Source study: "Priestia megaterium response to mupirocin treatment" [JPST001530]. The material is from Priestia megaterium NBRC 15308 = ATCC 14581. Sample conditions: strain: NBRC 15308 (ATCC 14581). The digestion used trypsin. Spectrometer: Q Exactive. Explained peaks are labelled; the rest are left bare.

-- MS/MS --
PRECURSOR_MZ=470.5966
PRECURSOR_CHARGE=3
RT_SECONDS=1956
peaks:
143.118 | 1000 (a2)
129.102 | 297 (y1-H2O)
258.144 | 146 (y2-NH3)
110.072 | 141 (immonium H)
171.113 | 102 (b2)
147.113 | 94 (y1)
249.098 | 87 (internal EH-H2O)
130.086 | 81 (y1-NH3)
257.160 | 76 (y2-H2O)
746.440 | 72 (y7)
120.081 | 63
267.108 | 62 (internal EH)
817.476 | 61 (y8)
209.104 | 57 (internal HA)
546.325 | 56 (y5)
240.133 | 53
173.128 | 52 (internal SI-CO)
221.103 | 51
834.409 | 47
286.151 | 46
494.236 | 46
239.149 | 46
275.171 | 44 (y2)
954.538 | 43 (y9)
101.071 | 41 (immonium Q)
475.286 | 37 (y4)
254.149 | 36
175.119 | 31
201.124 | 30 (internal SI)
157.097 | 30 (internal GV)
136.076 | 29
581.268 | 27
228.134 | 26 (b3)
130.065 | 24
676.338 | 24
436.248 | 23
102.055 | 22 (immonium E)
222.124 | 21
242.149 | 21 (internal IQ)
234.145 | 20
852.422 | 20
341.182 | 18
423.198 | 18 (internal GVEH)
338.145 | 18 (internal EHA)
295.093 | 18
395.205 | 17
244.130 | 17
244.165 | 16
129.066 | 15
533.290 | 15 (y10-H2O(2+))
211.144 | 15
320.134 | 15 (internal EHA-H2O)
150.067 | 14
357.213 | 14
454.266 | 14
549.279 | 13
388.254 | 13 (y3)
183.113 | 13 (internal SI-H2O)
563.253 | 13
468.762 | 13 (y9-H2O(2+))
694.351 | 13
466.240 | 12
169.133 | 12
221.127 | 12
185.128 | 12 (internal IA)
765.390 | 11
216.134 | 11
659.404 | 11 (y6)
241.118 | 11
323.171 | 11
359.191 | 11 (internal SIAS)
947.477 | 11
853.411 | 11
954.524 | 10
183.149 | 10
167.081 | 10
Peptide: GIGVEHASIASIQK
Chance of being right: 99%
Modifications: none | Precursor error: +0.4 ppm | Intensity explained: 75% | Bonds covered: 11 of 13 | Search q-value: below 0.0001 | Protein: Ribonuclease M5 (rnmV, A0A0B6AM62) | Residues: 92-105 | Observed mass: 1408.768 Da